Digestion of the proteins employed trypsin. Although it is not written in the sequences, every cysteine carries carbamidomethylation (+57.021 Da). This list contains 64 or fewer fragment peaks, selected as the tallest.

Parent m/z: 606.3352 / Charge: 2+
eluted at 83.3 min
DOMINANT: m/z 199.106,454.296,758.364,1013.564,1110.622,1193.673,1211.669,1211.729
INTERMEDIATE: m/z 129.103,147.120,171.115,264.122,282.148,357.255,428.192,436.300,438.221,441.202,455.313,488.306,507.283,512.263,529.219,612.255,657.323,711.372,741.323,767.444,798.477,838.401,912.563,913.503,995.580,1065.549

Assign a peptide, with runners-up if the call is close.
  TPTNDTKPPLK (very high, 99%)

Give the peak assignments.
y4 at 454.296, y9 at 1013.564, b7 at 758.364, y10 at 1110.622, b2 at 199.106, a2 at 171.115, y7 at 798.477, y9++ at 507.283, b10 at 1065.549, b6-H2O at 612.255, y3 at 357.255, b3-H2O at 282.148, b5 at 529.219, y1-H2O at 129.103, b8-NH3 at 838.401